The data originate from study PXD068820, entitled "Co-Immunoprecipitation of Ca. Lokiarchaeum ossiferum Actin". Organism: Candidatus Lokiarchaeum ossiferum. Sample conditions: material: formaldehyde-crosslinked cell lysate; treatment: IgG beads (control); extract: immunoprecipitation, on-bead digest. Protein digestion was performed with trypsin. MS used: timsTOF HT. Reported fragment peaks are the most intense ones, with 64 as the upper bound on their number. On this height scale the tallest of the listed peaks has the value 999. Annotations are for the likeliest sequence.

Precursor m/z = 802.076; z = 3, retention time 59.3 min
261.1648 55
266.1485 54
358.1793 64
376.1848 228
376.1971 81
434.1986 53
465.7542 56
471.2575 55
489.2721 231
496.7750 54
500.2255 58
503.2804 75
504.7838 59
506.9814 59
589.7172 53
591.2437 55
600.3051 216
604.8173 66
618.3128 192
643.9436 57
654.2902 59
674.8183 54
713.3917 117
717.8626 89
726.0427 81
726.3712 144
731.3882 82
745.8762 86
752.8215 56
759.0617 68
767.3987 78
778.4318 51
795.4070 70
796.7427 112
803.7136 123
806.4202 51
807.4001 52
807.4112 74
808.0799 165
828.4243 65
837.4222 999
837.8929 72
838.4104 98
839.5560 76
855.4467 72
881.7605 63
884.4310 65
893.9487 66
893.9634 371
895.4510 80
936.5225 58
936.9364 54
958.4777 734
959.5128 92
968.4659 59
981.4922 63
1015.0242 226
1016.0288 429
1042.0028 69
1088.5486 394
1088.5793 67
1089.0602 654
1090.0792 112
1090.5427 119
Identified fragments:
mz,ion
767.3987,y7
837.4222,y15^2+
893.9634,y16^2+ +I
958.4777,y17^2+ +E
1015.0242,y18^2+ +I
1088.5486,y19^2+ +F
726.0427,y19^3+
759.0617,y20^3+ +V
376.1848,b3 +EVF
489.2721,b4 +I
618.3128,b5 +E
731.3882,b6 +I
828.4243,y15-H2O^2+
358.1793,b3-H2O
471.2575,b4-H2O
600.3051,b5-H2O
713.3917,b6-H2O
726.3712,y19^3+ iso1
Best candidate: EVFIEIPSVHWSNVGGLEYTK
Conf.: 90%
Close rivals: none close
Molecular formula: C112H166N26O33; Monoisotopic mass: 2403.2111 Da; Bonds covered: 7 of 20; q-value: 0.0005; Protein match: VCP-like ATPase (NEF87_004010, A0ABY6HW16); Location: 456-476